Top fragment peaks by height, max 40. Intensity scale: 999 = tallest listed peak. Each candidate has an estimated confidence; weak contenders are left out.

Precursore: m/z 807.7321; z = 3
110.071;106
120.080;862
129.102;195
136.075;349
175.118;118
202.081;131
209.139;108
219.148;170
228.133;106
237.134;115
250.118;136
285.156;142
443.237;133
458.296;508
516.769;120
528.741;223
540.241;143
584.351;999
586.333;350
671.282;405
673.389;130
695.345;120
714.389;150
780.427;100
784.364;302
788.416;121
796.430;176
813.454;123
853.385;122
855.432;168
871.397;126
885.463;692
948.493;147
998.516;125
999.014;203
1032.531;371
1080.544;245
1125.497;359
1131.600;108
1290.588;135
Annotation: {"458.296": "y(4)", "673.389": "y(6)", "788.416": "y(7)", "885.463": "y(8)", "443.237": "y(8)(2+)", "1032.531": "y(9)", "516.769": "y(9)(2+)", "1131.600": "y(10)", "237.134": "b(2)", "540.241": "b(5)", "671.282": "b(6)", "784.364": "b(7)", "871.397": "b(8)", "528.741": "b(10)(2+)", "1290.588": "b(12)", "129.102": "y(1)-H2O", "853.385": "b(8)-H2O", "1125.497": "b(11)-H2O", "209.139": "a(2)", "202.081": "SN internal", "110.071": "imm H", "120.080": "imm F"}
Call: HVSDTMLSNASFVFPDNTPLTK
Assignment confidence: 99%
Also possible: -
Mods: none | Monoisotopic mass: 2420.1682 Da | Mass error: +2.6 ppm | Share of listed intensity explained: 58% | Observed mass: 2420.174 Da

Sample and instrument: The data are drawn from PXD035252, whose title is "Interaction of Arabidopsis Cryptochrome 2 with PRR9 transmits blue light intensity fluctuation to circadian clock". This one is from Arabidopsis thaliana. Sample details: genotype: PRR9:PRR9-GFP transgenic; material: seedlings; treatment: blue light 40 µmol m-2 s-1; time: 5 h blue light from ZT0 (ZT5); medium: MS medium with 3% sucrose; extract: GFP-Trap immunoprecipitation of PRR9-GFP, on-bead trypsin digest. Digestion enzyme: trypsin. The spectra come from Orbitrap Fusion Lumos, and fragmentation was by HCD.